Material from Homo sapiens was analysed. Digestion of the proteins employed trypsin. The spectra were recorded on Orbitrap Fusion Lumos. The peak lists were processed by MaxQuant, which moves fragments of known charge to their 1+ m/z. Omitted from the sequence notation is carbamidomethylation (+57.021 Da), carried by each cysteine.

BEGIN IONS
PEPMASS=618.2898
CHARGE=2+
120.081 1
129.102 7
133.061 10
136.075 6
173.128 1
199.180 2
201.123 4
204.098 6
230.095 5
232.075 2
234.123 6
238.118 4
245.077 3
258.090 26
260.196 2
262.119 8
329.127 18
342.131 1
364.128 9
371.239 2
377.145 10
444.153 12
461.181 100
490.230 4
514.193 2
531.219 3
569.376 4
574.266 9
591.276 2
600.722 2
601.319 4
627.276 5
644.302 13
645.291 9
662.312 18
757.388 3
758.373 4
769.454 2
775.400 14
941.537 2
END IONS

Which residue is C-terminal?
Asparagine (N)

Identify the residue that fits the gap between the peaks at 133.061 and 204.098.
A difference of 71.037 is observed; it matches alanine (A), residue mass 71.037.

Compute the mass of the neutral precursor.
Computed: 1234.565 Da. Method: (m/z − 1.00728) × 2.

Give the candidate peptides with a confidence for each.
NFDLTAIPCAN
Assignment confidence: very high, 99%

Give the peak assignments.
461.181 (y(4)) | 258.090 (internal-PC) | 662.312 (b(6)) | 329.127 (internal-PCA) | 775.400 (b(7)) | 644.302 (b(6)-H2O) | 444.153 (y(4)-NH3) | 133.061 (y(1)) | 377.145 (b(3)) | 364.128 (y(3)) | 574.266 (y(5)) | 262.119 (b(2)) | 234.123 (a(2)) | 204.098 (y(2)) | 230.095 (internal-PC-CO) | 490.230 (b(4)) | 758.373 (b(7)-NH3) | 757.388 (b(7)-H2O) | 232.075 (internal-CA) | 591.276 (b(5)) | 120.081 (immonium F)